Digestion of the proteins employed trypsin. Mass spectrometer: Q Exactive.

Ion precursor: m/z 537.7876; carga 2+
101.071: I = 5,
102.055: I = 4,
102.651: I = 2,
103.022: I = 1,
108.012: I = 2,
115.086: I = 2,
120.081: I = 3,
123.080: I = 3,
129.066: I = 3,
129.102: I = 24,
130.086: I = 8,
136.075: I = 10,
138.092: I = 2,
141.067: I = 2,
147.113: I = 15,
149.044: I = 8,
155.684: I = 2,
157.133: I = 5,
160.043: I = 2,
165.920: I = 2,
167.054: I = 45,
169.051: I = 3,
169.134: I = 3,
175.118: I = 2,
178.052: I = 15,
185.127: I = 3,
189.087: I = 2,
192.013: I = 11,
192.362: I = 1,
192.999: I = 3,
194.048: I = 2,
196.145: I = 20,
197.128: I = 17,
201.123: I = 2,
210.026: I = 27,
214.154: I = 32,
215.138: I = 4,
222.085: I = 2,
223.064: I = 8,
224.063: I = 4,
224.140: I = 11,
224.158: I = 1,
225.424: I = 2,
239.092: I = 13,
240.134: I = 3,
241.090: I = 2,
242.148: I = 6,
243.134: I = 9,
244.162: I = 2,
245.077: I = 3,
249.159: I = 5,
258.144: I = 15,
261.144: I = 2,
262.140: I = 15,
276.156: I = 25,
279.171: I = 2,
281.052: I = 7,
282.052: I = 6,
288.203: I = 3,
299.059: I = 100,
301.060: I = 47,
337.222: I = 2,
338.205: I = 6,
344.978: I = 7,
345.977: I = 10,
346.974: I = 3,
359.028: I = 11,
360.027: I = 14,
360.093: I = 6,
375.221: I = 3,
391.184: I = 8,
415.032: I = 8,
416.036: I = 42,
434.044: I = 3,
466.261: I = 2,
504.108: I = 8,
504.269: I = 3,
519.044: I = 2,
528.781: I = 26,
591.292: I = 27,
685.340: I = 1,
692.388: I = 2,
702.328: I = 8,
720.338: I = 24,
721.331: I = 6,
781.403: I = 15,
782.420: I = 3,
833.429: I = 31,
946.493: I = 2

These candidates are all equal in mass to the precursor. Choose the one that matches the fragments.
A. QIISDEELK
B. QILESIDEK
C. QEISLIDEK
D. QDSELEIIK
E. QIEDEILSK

QILESIDEK, listed as B. The counts of b and y ions that match are 5 for A, 9 for B, 5 for C, 2 for D and 4 for E.

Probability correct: 99%
Peak annotations:
mz,ion
214.154,a2
833.429,y7
591.292,y5
528.781,precursor-H2O++
276.156,y2
129.102,y1-H2O
720.338,y6
258.144,y2-H2O
147.113,y1
781.403,b7-H2O
224.140,b2-H2O
702.328,y6-H2O
391.184,y3
130.086,y1-NH3
338.205,b3-NH3
242.148,b2
101.071,a1
102.055,immonium E
504.269,y4
466.261,b4-H2O
337.222,b3-H2O
946.493,y8